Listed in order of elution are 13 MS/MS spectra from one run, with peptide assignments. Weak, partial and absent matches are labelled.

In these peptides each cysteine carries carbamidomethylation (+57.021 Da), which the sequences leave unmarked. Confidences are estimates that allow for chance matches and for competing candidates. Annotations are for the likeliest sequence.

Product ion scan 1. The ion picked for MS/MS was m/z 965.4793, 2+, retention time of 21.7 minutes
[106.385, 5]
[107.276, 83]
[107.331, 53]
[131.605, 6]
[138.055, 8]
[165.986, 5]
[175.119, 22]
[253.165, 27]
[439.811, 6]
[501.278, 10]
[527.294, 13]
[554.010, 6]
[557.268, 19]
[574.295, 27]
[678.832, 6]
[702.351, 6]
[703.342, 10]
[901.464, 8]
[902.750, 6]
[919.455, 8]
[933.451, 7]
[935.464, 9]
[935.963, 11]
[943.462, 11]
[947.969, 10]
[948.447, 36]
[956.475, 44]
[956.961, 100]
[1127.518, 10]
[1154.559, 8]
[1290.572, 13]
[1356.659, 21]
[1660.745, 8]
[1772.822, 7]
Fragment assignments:
  175.119 y1 +R
  574.295 y6
  702.351 y7 +Q
  1127.518 y11
  1290.572 y12 +Y
  1660.745 y15 +QEI
  527.294 b4
  1356.659 b11
  678.832 b11++
  557.268 y6-NH3
  253.165 b2-NH3
  956.475 precursor-H2O++
  956.961 precursor-NH3++
What it could be:
  LRQEIYSSHNQPSTGGR (prob. 90%)

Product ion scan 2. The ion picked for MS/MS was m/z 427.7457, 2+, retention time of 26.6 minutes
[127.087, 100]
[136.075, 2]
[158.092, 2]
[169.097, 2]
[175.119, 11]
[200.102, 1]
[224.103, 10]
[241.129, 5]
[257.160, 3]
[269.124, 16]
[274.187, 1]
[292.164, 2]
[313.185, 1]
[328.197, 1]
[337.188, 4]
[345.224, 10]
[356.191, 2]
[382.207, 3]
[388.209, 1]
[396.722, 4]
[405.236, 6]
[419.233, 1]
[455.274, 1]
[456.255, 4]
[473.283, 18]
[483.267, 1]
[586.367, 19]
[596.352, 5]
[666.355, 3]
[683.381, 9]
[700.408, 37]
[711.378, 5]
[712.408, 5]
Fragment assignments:
  175.119 y1 +R
  473.283 y5
  700.408 y7 +QV
  382.207 b4
  158.092 y1-NH3
  456.255 y5-NH3
  683.381 y7-NH3
  127.087 a2
  419.233 precursor-NH3++
What it could be:
  GPQVIAGGR (prob. 90%)

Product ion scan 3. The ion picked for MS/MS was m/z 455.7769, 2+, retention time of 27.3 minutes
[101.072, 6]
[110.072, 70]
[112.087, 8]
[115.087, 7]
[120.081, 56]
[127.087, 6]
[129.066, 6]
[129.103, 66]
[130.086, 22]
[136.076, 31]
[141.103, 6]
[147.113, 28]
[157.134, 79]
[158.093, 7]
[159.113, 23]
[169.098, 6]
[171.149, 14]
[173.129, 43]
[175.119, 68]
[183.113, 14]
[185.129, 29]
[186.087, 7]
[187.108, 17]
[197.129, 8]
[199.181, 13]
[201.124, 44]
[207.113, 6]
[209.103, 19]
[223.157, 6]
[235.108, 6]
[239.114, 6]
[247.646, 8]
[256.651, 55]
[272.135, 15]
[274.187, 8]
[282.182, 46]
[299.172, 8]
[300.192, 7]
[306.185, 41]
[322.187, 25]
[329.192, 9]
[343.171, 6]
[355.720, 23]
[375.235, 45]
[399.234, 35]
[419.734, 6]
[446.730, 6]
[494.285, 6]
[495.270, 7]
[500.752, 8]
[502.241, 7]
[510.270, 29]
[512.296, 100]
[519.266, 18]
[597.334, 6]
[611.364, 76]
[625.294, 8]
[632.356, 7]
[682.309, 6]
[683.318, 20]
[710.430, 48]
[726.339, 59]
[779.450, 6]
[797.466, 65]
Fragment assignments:
  175.119 y1 +R
  274.187 y2 +V
  375.235 y3 +T
  512.296 y4 +H
  256.651 y4++
  611.364 y5 +V
  306.185 y5++
  710.430 y6 +V
  355.720 y6++
  797.466 y7 +S
  399.234 y7++
  201.124 b2 +LS
  300.192 b3 +V
  158.093 y1-NH3
  494.285 y4-H2O
  495.270 y4-NH3
  247.646 y4-H2O++
  779.450 y7-H2O
  183.113 b2-H2O
  282.182 b3-H2O
  173.129 a2
  159.113 int. SV-CO
  169.098 int. SV-H2O
  187.108 int. SV
  239.114 int. HT
  110.072 imm H
  112.087 imm R-NH3
What it could be:
  LSVVHTVR (prob. 99%)

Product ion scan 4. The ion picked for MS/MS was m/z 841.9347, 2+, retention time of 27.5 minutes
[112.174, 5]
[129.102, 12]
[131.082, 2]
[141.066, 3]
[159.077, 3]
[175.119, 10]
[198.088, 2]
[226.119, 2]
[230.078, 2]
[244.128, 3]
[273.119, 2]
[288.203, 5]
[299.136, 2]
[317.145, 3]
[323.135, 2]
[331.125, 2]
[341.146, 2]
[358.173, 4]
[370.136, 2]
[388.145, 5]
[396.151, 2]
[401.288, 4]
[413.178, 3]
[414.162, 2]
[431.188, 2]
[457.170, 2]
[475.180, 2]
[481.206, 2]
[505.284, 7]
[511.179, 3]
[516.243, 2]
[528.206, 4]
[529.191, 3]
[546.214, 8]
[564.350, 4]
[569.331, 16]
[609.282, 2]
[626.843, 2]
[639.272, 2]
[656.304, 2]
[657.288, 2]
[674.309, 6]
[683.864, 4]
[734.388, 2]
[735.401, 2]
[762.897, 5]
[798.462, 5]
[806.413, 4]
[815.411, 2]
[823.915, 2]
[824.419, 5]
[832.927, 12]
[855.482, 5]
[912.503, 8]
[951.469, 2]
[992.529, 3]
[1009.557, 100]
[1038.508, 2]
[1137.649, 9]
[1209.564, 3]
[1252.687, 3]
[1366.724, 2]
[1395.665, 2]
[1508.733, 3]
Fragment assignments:
  175.119 y1 +R
  288.203 y2 +L
  401.288 y3 +I
  564.350 y4 +Y
  798.462 y6 +PH
  855.482 y7 +G
  912.503 y8 +G
  1009.557 y9 +P
  505.284 y9++
  1137.649 y10 +K
  569.331 y10++
  1252.687 y11 +D
  626.843 y11++
  1366.724 y12 +N
  683.864 y12++
  734.388 y13++ +T
  762.897 y14++ +G
  806.413 y15++ +S
  159.077 b2 +AS
  317.145 b4 +GT
  431.188 b5 +N
  546.214 b6 +D
  674.309 b7 +K
  1395.665 b14
  992.529 y9-NH3
  141.066 b2-H2O
  198.088 b3-H2O
  299.136 b4-H2O
  413.178 b5-H2O
  414.162 b5-NH3
  528.206 b6-H2O
  529.191 b6-NH3
  656.304 b7-H2O
  657.288 b7-NH3
  131.082 a2
  832.927 precursor-H2O++
  230.078 int. ND
  244.128 int. DK
  273.119 int. GTN
  331.125 int. TND
  358.173 int. NDK
  388.145 int. GTND
What it could be:
  ASGTNDKPGGPHYILR (prob. 99%)

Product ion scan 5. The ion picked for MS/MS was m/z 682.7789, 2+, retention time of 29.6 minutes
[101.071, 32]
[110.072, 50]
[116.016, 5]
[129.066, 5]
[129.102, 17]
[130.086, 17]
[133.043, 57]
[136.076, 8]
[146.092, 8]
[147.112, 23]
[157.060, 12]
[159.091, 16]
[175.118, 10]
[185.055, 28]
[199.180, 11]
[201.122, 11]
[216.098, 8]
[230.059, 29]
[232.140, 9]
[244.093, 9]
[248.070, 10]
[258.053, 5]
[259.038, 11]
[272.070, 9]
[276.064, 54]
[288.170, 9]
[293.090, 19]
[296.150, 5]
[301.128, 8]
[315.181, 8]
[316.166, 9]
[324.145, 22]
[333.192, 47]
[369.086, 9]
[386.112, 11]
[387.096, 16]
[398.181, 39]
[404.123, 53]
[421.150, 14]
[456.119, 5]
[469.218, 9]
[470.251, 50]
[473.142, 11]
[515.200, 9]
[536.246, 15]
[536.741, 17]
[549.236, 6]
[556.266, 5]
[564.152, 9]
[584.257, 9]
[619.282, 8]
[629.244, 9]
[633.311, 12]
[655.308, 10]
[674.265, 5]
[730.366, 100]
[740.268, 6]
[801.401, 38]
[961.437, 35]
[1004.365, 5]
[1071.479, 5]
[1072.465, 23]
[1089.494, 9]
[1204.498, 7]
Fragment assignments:
  147.112 y1 +K
  333.192 y2 +W
  470.251 y3 +H
  633.311 y4 +Y
  730.366 y5 +P
  801.401 y6 +A
  961.437 y7 +C
  1089.494 y8 +Q
  276.064 b2 +CD
  404.123 b3 +Q
  564.152 b4 +C
  129.102 y1-H2O
  130.086 y1-NH3
  315.181 y2-H2O
  316.166 y2-NH3
  1072.465 y8-NH3
  536.741 y8-NH3++
  258.053 b2-H2O
  386.112 b3-H2O
  387.096 b3-NH3
  133.043 a1
  248.070 a2
  674.265 precursor-NH3++
  216.098 int. DQ-CO
  244.093 int. DQ
  296.150 int. HW-CO
  301.128 int. YH
  324.145 int. HW
  398.181 int. PYH
  469.218 int. APYH
  584.257 int. PYHW
  101.071 imm Q
  110.072 imm H
  136.076 imm Y
  159.091 imm W
What it could be:
  CDQCAPYHWK (prob. 99%)

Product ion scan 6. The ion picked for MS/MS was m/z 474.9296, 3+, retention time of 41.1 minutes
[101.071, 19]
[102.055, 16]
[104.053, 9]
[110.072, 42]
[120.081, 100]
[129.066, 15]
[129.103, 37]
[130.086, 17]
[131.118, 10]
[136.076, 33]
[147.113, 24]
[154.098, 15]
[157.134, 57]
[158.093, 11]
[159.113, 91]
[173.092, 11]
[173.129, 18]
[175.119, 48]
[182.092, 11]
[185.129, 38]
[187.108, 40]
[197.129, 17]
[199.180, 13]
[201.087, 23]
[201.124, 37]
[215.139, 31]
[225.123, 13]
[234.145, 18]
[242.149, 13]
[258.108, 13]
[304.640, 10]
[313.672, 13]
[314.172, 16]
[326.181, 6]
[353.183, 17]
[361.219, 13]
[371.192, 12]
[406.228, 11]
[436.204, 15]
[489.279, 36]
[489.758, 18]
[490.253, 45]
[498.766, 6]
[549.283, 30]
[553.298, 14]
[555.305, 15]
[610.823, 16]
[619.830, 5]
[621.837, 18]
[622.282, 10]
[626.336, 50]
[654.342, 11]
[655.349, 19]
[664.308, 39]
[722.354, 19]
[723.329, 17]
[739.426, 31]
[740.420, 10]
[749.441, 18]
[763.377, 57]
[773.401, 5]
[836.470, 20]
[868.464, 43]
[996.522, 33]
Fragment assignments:
  175.119 y1 +R
  361.219 y3 +SV
  489.279 y4 +Q
  626.336 y5 +H
  313.672 y5++
  739.426 y6 +L
  868.464 y7 +E
  996.522 y8 +Q
  498.766 y8++
  619.830 y10++ +EI
  655.349 y11++ +A
  185.129 b2 +LA
  314.172 b3 +E
  158.093 y1-NH3
  489.758 y8-H2O++
  490.253 y8-NH3++
  610.823 y10-H2O++
  157.134 a2
  353.183 int. EIQ-H2O
  371.192 int. EIQ
  101.071 imm Q
  102.055 imm E
  110.072 imm H
What it could be:
  LAEIQELHQSVR (prob. 99%)
Further peaks fit a co-eluting peptide: KQYDSFTFTASK (3+, m/z 474.90): y1 147.113, y2 234.145, y4 406.228, y5 553.298, b5 622.282, y6 654.342

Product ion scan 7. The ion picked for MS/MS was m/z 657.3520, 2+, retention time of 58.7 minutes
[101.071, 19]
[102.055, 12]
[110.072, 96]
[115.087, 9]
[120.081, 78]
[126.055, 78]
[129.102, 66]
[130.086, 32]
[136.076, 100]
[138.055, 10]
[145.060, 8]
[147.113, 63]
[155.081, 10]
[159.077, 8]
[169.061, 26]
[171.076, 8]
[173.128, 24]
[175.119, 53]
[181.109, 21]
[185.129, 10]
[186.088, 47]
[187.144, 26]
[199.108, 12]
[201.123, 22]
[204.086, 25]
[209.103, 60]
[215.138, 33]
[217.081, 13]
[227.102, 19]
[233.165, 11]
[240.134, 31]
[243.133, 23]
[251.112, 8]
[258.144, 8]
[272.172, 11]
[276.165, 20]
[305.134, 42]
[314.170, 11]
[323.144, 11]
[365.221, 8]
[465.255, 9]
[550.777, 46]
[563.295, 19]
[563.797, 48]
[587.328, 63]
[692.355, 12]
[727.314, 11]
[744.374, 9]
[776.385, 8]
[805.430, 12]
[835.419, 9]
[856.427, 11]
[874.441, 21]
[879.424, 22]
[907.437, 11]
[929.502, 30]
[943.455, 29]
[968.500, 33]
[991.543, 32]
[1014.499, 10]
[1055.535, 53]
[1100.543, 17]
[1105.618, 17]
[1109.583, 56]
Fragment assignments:
  147.113 y1 +K
  991.543 y9
  1105.618 y10 +N
  209.103 b2 +HA
  323.144 b3 +N
  744.374 b8
  907.437 b9 +Y
  129.102 y1-H2O
  130.086 y1-NH3
  305.134 b3-H2O
  181.109 a2
  110.072 imm H
  120.081 imm F
  136.076 imm Y
What it could be:
  HANPGGPIYFLK (prob. 90%)

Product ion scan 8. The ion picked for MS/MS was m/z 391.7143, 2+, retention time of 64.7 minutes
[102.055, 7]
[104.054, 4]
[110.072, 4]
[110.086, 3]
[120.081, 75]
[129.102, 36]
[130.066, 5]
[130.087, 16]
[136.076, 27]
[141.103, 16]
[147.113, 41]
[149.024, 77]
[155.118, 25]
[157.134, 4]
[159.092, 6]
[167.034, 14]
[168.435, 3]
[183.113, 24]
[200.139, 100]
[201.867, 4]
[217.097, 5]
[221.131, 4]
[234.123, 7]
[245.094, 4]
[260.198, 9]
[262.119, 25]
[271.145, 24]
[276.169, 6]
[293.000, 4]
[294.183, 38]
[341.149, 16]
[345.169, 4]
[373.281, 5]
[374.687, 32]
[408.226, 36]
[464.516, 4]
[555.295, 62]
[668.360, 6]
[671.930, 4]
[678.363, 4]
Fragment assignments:
  147.113 y1 +K
  200.139 b2 +KA
  129.102 y1-H2O
  130.087 y1-NH3
  183.113 b2-NH3
  104.054 imm M
  136.076 imm Y
What it could be:
  KAAAYMK (prob. 75%)
  something unlisted (prob. 25%)

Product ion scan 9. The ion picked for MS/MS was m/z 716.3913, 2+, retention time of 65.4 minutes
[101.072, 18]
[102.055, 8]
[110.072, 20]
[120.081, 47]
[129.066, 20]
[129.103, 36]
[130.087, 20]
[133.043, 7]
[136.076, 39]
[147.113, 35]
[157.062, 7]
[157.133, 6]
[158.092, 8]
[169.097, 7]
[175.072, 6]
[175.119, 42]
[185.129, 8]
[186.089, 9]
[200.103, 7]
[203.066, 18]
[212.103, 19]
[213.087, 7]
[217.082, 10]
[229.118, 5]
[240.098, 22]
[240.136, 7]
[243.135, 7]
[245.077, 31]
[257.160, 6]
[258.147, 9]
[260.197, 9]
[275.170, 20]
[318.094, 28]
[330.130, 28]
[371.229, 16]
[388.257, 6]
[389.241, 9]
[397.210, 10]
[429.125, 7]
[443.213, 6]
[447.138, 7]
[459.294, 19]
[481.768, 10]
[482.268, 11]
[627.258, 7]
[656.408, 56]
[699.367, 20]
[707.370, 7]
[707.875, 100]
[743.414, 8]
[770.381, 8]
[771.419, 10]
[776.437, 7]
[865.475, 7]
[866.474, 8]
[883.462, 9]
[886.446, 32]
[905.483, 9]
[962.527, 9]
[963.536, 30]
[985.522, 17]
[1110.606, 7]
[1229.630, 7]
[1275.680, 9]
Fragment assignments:
  175.119 y1 +R
  776.437 y6
  905.483 y7 +E
  1275.680 y11
  770.381 b7
  883.462 b8 +L
  1110.606 b10 +LN
  158.092 y1-NH3
  707.370 precursor-H2O++
  707.875 precursor-NH3++
  102.055 imm E
  120.081 imm F
What it could be:
  RAAVEENLLNFR (prob. 99%)

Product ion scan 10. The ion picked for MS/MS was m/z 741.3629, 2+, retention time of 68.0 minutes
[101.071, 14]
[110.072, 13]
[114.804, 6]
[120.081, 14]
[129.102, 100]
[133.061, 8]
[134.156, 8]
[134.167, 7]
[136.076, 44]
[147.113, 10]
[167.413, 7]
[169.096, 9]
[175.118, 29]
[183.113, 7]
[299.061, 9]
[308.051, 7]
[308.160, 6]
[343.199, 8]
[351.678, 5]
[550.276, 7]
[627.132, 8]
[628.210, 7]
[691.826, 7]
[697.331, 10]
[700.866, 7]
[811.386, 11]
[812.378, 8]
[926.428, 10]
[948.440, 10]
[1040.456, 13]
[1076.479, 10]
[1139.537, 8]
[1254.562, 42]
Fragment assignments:
  175.118 y1 +R
  550.276 y4 +PMF
  811.386 y6 +NF
  926.428 y7 +D
  1040.456 y8 +N
  1139.537 y9 +V
  1254.562 y10 +D
  691.826 y11++ +K
  343.199 b3 +VKD
  120.081 imm F
What it could be:
  VKDVNDNFPMFR (prob. 99%)

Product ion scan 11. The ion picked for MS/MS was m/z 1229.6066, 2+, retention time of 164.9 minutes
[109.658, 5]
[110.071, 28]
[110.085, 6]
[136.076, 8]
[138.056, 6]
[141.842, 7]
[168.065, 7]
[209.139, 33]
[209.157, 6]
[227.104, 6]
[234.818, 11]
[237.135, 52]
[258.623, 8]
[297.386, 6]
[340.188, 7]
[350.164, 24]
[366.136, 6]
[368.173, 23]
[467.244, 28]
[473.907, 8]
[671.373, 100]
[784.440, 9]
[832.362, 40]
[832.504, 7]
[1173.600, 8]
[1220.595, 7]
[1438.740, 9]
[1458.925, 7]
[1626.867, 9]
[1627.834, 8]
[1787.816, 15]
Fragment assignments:
  671.373 y6
  1626.867 y14
  237.135 b2 +HV
  368.173 b3 +M
  467.244 b4 +V
  832.362 b7 +YSD
  1787.816 b15
  350.164 b3-H2O
  209.139 a2
  1220.595 precursor-H2O++
  227.104 int. PE
  340.188 int. IPE
  110.071 imm H
  136.076 imm Y
What it could be:
  HVMVYSDPQDLFNQIPELQGK (prob. 90%)

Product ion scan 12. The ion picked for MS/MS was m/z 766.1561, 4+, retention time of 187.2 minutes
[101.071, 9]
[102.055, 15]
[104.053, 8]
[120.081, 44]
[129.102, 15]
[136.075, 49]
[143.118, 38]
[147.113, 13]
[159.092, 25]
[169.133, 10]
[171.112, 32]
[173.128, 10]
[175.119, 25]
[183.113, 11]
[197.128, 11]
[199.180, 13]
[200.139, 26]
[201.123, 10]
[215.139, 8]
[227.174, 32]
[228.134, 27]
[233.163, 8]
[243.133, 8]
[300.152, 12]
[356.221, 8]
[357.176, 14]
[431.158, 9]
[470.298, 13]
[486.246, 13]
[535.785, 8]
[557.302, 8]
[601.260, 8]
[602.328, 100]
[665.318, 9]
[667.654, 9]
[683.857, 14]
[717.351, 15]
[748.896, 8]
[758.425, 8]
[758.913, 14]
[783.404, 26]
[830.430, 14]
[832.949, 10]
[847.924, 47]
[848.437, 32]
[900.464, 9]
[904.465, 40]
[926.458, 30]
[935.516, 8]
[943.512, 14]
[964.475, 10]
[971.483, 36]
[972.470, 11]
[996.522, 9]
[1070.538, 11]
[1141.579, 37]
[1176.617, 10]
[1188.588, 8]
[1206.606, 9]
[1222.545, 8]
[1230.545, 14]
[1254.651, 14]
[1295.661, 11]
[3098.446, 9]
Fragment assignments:
  175.119 y1 +R
  602.328 y6
  717.351 y7 +D
  830.430 y8 +I
  943.512 y9 +I
  1295.661 y13
  683.857 y14++ +A
  783.404 y16++ +AQ
  847.924 y17++ +E
  904.465 y18++ +L
  996.522 y20++ +AL
  470.298 b4
  900.464 b8
  971.483 b9 +A
  486.246 b9++
  1070.538 b10 +V
  535.785 b10++
  1141.579 b11 +A
  748.896 b14++ +LLE
  848.437 b16++ +AQ
  143.118 int. AV-CO
  171.112 int. AV
  199.180 int. LL-CO
  215.139 int. LE-CO
  227.174 int. LL
  243.133 int. LE
  357.176 int. PATS
  431.158 int. PSDM
  601.260 int. PSDMAV
  101.071 imm Q
  102.055 imm E
  104.053 imm M
What it could be:
  KDLLPSDMAVALLEAQAGTGHIIDPATSAR (prob. 99%)

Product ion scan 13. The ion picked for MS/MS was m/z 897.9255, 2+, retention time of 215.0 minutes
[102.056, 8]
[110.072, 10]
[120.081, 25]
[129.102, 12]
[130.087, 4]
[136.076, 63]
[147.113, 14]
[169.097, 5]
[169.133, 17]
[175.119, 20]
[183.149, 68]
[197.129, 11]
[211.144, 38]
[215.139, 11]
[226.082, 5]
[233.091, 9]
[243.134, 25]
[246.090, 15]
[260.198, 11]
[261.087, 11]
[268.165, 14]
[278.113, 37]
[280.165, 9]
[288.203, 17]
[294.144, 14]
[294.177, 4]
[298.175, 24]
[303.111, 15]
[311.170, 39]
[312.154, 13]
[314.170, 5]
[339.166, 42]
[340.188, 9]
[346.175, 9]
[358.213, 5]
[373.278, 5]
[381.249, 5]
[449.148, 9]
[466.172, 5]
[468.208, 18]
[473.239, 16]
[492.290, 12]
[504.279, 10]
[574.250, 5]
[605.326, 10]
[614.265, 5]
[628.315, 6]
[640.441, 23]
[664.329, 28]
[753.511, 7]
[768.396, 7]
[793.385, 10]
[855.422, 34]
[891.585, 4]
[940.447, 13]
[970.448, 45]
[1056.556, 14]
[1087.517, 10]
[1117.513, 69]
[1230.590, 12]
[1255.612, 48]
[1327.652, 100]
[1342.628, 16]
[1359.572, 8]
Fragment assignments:
  175.119 y1 +R
  288.203 y2 +L
  504.279 y4 +SE
  605.326 y5 +T
  768.396 y6 +Y
  855.422 y7 +S
  970.448 y8 +D
  1117.513 y9 +F
  1230.590 y10 +L
  1327.652 y11 +P
  664.329 y11++
  226.082 b2 +(pyro)-QN
  339.166 b3 +L
  468.208 b4 +E
  940.447 b8
  311.170 a3
  183.149 int. PL-CO
  211.144 int. PL
  215.139 int. LE-CO
  243.134 int. LE
  340.188 int. LEP
  358.213 int. PLF
  473.239 int. PLFD
  102.056 imm E
  120.081 imm F
  136.076 imm Y
What it could be:
  (pyro)-QNLEPLFDSYTSELR (prob. 90%)

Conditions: The sample comes from Homo sapiens. Conditions of this sample: material: tumor tissue; clinical group: adamantinomatous craniopharyngioma. Digestion protease: trypsin. Instrument: Q Exactive Plus; fragmentation: HCD.